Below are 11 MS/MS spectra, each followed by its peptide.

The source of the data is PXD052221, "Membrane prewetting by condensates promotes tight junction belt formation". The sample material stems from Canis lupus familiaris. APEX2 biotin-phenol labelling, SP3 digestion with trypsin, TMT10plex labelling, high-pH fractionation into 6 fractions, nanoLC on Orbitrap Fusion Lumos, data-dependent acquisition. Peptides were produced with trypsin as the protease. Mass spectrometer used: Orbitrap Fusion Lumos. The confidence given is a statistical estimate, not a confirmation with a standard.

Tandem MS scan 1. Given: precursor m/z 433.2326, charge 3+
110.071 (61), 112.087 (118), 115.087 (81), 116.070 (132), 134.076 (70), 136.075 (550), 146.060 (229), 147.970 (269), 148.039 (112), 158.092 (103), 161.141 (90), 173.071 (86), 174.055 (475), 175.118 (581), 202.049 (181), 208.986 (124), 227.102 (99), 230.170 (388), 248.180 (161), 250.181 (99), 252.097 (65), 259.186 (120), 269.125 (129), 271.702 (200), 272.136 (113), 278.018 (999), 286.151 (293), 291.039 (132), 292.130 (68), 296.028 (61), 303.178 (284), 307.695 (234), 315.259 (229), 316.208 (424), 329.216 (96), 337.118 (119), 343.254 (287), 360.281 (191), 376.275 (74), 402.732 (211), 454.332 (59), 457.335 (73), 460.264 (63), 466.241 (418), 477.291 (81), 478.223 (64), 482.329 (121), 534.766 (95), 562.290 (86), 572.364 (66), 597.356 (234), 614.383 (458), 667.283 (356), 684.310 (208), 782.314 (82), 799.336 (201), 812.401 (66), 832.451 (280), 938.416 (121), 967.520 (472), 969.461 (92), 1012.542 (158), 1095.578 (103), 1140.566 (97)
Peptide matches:
1) (tmt)-IRDW(diox)YQR - 90%
Calculated monoisotopic mass: 1296.6778 Da; Share of listed intensity explained: 48%; Backbone bonds with an ion: 6 of 6; Residues the ladder does not order: none
Fragment assignments: y1 +R at 175.118; y2 +Q at 303.178; y3 +Y at 466.241; y4 +W(diox) at 684.310; y5 +D at 799.336; y6++ +R at 478.223; b1 +(tmt)-I at 343.254; b2++ +R at 250.181; b3 +D at 614.383; b3++ at 307.695; b4 +W(diox) at 832.451; b6++ +YQ at 562.290; y1-NH3 at 158.092; y2-NH3 at 286.151; y4-NH3 at 667.283; y5-NH3 at 782.314; y6-NH3 at 938.416; b2-NH3 at 482.329; b3-NH3 at 597.356; a1 at 315.259; internal RD at 272.136; internal YQ at 292.130; imm(R-NH3) at 112.087; imm(Y) at 136.075; whole tag at 230.170

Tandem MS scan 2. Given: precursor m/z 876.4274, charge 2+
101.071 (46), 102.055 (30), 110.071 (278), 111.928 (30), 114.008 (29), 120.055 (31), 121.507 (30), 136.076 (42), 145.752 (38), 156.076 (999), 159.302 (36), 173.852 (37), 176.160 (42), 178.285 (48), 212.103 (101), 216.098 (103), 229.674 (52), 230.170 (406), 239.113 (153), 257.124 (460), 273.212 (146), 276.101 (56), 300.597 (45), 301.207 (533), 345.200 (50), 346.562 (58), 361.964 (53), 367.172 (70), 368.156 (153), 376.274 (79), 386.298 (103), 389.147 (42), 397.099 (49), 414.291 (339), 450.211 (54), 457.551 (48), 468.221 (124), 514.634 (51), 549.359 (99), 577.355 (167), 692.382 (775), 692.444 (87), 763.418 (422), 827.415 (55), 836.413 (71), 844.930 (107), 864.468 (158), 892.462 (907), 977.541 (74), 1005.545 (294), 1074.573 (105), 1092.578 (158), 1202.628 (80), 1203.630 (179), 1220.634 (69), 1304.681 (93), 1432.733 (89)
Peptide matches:
1) (tmt)-ALYDAELSQM(ox)QTH - 99%
Calculated monoisotopic mass: 1750.8399 Da; Share of listed intensity explained: 81%; Backbone bonds with an ion: 11 of 12; Residues the ladder does not order: M10-Q11
Fragment assignments: y1 +H at 156.076; y2 +T at 257.124; b1 +(tmt)-A at 301.207; b2 +L at 414.291; b3 +Y at 577.355; b4 +D at 692.382; b5 +A at 763.418; b6 +E at 892.462; b7 +L at 1005.545; b8 +S at 1092.578; b9 +Q at 1220.634; y2-H2O at 239.113; y3-H2O at 367.172; y3-NH3 at 368.156; y4-CH4SO at 468.221; b8-H2O at 1074.573; b9-H2O at 1202.628; a1 at 273.212; a2 at 386.298; a3 at 549.359; a6 at 864.468; internal SQ at 216.098; internal QM(ox) at 276.101; imm(Q) at 101.071; imm(E) at 102.055; imm(H) at 110.071; imm(Y) at 136.076; whole tag at 230.170

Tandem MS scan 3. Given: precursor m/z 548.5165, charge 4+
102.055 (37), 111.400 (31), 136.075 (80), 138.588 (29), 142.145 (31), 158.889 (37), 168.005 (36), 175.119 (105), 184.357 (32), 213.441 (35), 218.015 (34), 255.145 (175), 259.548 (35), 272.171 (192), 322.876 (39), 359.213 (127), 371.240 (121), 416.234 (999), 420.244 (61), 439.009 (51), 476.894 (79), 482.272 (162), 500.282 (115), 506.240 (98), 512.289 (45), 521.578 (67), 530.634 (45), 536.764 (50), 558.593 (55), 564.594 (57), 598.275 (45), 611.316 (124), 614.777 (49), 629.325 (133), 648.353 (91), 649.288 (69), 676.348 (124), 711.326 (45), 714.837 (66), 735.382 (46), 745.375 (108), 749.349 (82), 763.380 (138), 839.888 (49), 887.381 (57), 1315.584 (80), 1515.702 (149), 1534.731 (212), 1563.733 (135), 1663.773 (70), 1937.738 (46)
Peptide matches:
1) (tmt)-EGPYSISVLYGEEEVPR and a calcium ion in place of two protons (+37.947 Da), position not fixed by the fragments - 90%
Fragment assignments: y1 +R at 175.119; y2 +P at 272.171; y3 +V at 371.240; y4 +E at 500.282; y5 +E at 629.325; y10++ at 614.777; y11 +S at 1315.584; y12++ +I at 714.837; y13 +S at 1515.702; y14++ +Y at 839.888; b1 +(tmt)-E at 359.213; b2 +G at 416.234; b4 +PY at 676.348; b5 +S at 763.380; y2-NH3 at 255.145; y4-H2O at 482.272; y5-H2O at 611.316; y11-H2O++ at 649.288; y13-H2O++ at 749.349; b5-H2O at 745.375; a4 at 648.353; a5 at 735.382; imm(E) at 102.055; imm(Y) at 136.075

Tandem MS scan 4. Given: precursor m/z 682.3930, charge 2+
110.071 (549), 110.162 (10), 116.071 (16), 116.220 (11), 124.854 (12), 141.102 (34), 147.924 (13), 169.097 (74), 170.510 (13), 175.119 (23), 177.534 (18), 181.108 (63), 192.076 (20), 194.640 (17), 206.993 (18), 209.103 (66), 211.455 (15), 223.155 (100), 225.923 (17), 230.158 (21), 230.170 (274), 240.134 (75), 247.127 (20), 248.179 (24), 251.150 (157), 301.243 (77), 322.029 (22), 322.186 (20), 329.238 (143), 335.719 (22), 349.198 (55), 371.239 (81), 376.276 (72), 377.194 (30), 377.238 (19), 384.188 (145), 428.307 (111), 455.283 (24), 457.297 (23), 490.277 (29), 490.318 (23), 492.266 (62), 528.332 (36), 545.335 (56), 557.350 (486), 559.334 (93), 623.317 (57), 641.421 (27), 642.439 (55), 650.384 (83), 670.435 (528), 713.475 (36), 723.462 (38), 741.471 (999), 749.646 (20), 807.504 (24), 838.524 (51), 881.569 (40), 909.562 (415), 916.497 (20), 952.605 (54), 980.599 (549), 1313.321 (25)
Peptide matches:
1) (tmt)-VVEIAPAAHLD - 99%
Calculated monoisotopic mass: 1362.7710 Da; Share of listed intensity explained: 85%; Backbone bonds with an ion: 9 of 10; Residues the ladder does not order: L10-D11
Fragment assignments: y2 +LD at 247.127; y3 +H at 384.188; y6 +PAA at 623.317; b1 +(tmt)-V at 329.238; b2 +V at 428.307; b3 +E at 557.350; b4 +I at 670.435; b5 +A at 741.471; b6 +P at 838.524; b7 +A at 909.562; b8 +A at 980.599; b9++ +H at 559.334; b5-H2O at 723.462; a1 at 301.243; a4 at 642.439; a5 at 713.475; a7 at 881.569; a8 at 952.605; internal AP-CO at 141.102; internal AP at 169.097; internal AH-CO at 181.108; internal AH at 209.103; internal HL-CO at 223.155; internal APA at 240.134; internal HL at 251.150; internal AHL at 322.186; internal PAAH at 377.194; internal PAAHL at 490.277; imm(H) at 110.071; whole tag at 230.170

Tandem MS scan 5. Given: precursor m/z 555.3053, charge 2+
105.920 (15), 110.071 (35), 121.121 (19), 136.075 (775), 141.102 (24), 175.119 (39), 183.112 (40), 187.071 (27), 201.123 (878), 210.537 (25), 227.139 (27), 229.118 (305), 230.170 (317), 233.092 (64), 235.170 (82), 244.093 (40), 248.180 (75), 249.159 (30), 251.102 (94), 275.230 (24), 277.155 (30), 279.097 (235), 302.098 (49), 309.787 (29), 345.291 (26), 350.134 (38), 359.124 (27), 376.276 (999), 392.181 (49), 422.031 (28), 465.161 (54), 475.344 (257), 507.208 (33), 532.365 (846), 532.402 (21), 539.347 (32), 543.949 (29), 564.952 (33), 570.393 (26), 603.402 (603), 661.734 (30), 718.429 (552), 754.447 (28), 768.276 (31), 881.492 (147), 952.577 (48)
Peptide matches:
1) DLYDAGVK(tmt) - 99%
Calculated monoisotopic mass: 1108.5967 Da; Share of listed intensity explained: 87%; Backbone bonds with an ion: 6 of 7; Residues the ladder does not order: D1-L2
Fragment assignments: y1 +K(tmt) at 376.276; y2 +V at 475.344; y3 +G at 532.365; y4 +A at 603.402; y5 +D at 718.429; y6 +Y at 881.492; b2 +DL at 229.118; b3 +Y at 392.181; b4 +D at 507.208; a2 at 201.123; internal DA at 187.071; internal DAG at 244.093; internal LY-CO at 249.159; internal YD-CO at 251.102; internal LY at 277.155; internal YD at 279.097; internal YDA at 350.134; imm(Y) at 136.075; whole tag at 230.170

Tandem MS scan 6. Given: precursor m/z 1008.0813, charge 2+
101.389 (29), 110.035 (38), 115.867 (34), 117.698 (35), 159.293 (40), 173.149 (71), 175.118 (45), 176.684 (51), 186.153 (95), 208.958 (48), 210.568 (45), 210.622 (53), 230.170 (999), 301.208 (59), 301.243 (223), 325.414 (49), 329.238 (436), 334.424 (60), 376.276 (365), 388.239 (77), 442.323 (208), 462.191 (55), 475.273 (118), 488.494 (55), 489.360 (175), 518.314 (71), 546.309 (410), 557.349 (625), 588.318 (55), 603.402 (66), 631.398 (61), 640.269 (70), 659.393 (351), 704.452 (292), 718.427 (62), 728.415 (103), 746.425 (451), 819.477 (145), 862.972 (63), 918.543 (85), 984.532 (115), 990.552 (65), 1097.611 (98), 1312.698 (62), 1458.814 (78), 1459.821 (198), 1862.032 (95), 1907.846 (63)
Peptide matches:
1) (tmt)-VLN(deam)GNQQIVDTNLK(tmt) - 99%
Calculated monoisotopic mass: 2014.1465 Da; Share of listed intensity explained: 56%; Backbone bonds with an ion: 11 of 13; Residues the ladder does not order: G4-N5
Fragment assignments: y1 +K(tmt) at 376.276; y2 +L at 489.360; y3 +N at 603.402; y4 +T at 704.452; y5 +D at 819.477; y6 +V at 918.543; y11 at 1458.814; b1 +(tmt)-V at 329.238; b2 +L at 442.323; b3 +N(deam) at 557.349; b5 +GN at 728.415; b7 +QQ at 984.532; b8 +I at 1097.611; a1 at 301.243; whole tag at 230.170

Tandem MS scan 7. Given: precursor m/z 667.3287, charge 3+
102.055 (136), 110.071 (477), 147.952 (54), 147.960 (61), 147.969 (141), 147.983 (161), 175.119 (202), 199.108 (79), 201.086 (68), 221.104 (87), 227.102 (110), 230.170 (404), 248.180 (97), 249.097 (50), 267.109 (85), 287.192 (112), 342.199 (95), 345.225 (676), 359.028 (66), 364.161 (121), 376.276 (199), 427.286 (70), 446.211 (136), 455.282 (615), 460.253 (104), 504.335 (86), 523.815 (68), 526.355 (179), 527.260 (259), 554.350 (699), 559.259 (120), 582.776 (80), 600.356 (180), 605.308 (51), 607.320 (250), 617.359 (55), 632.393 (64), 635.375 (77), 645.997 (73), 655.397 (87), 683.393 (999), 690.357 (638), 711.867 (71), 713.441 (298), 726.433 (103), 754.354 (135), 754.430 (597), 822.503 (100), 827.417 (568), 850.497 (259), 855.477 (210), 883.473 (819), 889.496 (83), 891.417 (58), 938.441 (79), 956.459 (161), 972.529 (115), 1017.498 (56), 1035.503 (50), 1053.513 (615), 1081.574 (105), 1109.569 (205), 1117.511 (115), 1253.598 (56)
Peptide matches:
1) (tmt)-GPAVEAEPEHM(ox)FDGLR - 98%
Calculated monoisotopic mass: 1998.9672 Da; Share of listed intensity explained: 79%; Backbone bonds with an ion: 12 of 15; Residues the ladder does not order: P2-A3, P8-E9, G14-L15
Fragment assignments: y1 +R at 175.119; y3 +GL at 345.225; y4 +D at 460.253; y5 +F at 607.320; y6 +M(ox) at 754.354; y7 +H at 891.417; y7++ at 446.211; y9 +PE at 1117.511; y9++ at 559.259; b1 +(tmt)-G at 287.192; b3 +PA at 455.282; b4 +V at 554.350; b5 +E at 683.393; b6 +A at 754.430; b7 +E at 883.473; b9 +PE at 1109.569; y6-CH4SO at 690.357; y7-CH4SO at 827.417; y8-CH4SO at 956.459; y9-CH4SO at 1053.513; y9-CH4SO++ at 527.260; y11-CH4SO at 1253.598; a3 at 427.286; a4 at 526.355; a5 at 655.397; a6 at 726.433; a7 at 855.477; a9 at 1081.574; parent-CH4SO+++ at 645.997; internal EP-CO at 199.108; internal EA at 201.086; internal EP at 227.102; internal EH-H2O at 249.097; internal EH at 267.109; internal PEH at 364.161; imm(E) at 102.055; imm(H) at 110.071; whole tag at 230.170

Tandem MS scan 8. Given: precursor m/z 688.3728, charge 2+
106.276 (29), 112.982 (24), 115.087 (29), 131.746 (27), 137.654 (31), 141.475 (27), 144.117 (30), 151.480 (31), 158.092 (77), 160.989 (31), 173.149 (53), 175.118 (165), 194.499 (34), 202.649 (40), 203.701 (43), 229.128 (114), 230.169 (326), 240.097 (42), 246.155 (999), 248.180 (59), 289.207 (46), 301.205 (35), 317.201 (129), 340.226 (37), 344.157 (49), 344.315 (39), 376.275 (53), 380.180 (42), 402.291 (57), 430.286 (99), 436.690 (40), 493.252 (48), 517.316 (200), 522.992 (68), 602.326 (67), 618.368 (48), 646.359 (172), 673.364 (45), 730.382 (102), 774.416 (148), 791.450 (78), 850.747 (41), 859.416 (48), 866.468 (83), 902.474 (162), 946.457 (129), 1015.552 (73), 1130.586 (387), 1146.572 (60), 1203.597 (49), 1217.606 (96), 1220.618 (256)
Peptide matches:
1) (tmt)-SLSEQQLDAR - 99%
Calculated monoisotopic mass: 1374.7306 Da; Share of listed intensity explained: 69%; Backbone bonds with an ion: 9 of 9; Residues the ladder does not order: none
Fragment assignments: y1 +R at 175.118; y2 +A at 246.155; y5 +QLD at 602.326; y6 +Q at 730.382; y7 +E at 859.416; y8 +S at 946.457; b1 +(tmt)-S at 317.201; b2 +L at 430.286; b3 +S at 517.316; b4 +E at 646.359; b5 +Q at 774.416; b6 +Q at 902.474; b7 +L at 1015.552; b8 +D at 1130.586; y1-NH3 at 158.092; y2-NH3 at 229.128; y3-NH3 at 344.157; a1 at 289.207; a2 at 402.291; a4 at 618.368; whole tag at 230.169

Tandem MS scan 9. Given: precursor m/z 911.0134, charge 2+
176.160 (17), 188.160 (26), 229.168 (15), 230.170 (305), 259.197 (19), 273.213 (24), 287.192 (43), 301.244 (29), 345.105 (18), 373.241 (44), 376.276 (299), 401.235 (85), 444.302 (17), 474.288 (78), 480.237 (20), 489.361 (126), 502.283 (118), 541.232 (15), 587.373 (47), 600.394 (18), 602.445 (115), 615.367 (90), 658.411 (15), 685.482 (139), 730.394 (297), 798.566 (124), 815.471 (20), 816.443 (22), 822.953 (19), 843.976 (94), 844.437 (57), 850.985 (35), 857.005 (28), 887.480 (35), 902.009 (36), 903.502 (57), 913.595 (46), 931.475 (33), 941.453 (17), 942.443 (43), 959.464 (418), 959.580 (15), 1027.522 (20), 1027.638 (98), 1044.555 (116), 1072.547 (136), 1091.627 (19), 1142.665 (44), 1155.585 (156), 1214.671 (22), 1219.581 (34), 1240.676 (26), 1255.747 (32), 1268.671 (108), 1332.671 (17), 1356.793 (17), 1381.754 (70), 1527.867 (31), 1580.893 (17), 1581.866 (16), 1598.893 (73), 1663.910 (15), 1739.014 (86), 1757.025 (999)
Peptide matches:
1) (tmt)-GNTLDNDIM(ox)LIK(tmt) - 99%
Calculated monoisotopic mass: 1820.0119 Da; Share of listed intensity explained: 66%; Backbone bonds with an ion: 11 of 11; Residues the ladder does not order: none
Fragment assignments: y1 +K(tmt) at 376.276; y2 +I at 489.361; y3 +L at 602.445; y7 at 1091.627; b1 +(tmt)-G at 287.192; b2 +N at 401.235; b3 +T at 502.283; b4 +L at 615.367; b5 +D at 730.394; b6 +N at 844.437; b7 +D at 959.464; b8 +I at 1072.547; b9 +M(ox) at 1219.581; b10 +L at 1332.671; y4-CH4SO at 685.482; y5-CH4SO at 798.566; y6-CH4SO at 913.595; y6-H2O at 959.580; y7-CH4SO at 1027.638; y8-CH4SO at 1142.665; y9-CH4SO at 1255.747; y10-CH4SO at 1356.793; b7-H2O at 941.453; b7-NH3 at 942.443; b9-CH4SO at 1155.585; b10-CH4SO at 1268.671; b11-CH4SO at 1381.754; a1 at 259.197; a2 at 373.241; a3 at 474.288; a4 at 587.373; a6 at 816.443; a7 at 931.475; a8 at 1044.555; parent-H2O++ at 902.009; internal DND at 345.105; whole tag at 230.170

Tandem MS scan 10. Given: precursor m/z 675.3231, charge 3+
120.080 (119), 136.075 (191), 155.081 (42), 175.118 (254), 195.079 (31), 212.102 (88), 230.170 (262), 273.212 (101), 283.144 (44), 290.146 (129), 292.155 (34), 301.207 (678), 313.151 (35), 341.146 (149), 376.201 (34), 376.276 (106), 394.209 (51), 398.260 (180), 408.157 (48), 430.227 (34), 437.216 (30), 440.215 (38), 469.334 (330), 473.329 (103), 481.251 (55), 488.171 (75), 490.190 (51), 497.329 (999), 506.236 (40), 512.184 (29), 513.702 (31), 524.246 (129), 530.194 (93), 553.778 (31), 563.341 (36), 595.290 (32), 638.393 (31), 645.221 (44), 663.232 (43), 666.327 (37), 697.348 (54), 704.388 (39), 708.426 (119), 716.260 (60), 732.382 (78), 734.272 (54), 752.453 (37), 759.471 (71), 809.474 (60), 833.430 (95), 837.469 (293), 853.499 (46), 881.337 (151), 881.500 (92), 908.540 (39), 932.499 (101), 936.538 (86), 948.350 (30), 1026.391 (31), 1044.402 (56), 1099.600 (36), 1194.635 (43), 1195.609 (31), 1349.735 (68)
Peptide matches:
1) (tmt)-APVPTGEVYFADSFDR with an aluminium ion in place of three protons (+23.958 Da); the site is not settled - 90%
Fragment assignments: y1 +R at 175.118; y2 +D at 290.146; y3 +F at 437.216; y4 +S at 524.246; y5 +D(al) at 663.232; y6 +A at 734.272; y7 +F at 881.337; y8 +Y at 1044.402; b1 +(tmt)-A at 301.207; b2 +P at 398.260; b3 +V at 497.329; b6 +PTG at 752.453; b7 +E at 881.500; y4-H2O at 506.236; y5-H2O at 645.221; y6-H2O at 716.260; y8-H2O at 1026.391; y8-H2O++ at 513.702; a1 at 273.212; a3 at 469.334; a7 at 853.499; imm(F) at 120.080; imm(Y) at 136.075; whole tag at 230.170

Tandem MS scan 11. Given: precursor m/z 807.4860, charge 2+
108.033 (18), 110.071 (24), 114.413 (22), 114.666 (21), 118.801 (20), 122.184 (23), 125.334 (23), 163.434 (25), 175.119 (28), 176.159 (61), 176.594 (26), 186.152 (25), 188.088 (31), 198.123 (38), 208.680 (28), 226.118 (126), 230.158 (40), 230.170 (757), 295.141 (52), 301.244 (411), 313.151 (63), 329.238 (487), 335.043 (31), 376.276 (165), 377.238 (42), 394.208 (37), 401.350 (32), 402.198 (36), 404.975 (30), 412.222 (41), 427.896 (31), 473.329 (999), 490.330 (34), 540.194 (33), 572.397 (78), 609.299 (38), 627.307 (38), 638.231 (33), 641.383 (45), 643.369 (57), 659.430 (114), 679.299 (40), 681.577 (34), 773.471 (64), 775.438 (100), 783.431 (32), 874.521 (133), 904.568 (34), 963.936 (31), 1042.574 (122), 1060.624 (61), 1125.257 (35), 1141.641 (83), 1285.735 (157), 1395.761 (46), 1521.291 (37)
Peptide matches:
1) (tmt)-VPQSVTNSVPK(tmt) - 99%
Calculated monoisotopic mass: 1612.9554 Da; Share of listed intensity explained: 78%; Backbone bonds with an ion: 9 of 10; Residues the ladder does not order: P2-Q3
Fragment assignments: y1 +K(tmt) at 376.276; y2 +P at 473.329; y3 +V at 572.397; y4 +S at 659.430; y5 +N at 773.471; y6 +T at 874.521; y8 +SV at 1060.624; y10 +PQ at 1285.735; y10++ at 643.369; b1 +(tmt)-V at 329.238; b4 +PQS at 641.383; b8 at 1042.574; b9 +V at 1141.641; a1 at 301.244; internal PQ-CO at 198.123; internal PQ at 226.118; internal PQS-H2O at 295.141; internal PQS at 313.151; internal SVTN at 402.198; internal PQSV at 412.222; internal PQSVTN at 627.307; whole tag at 230.170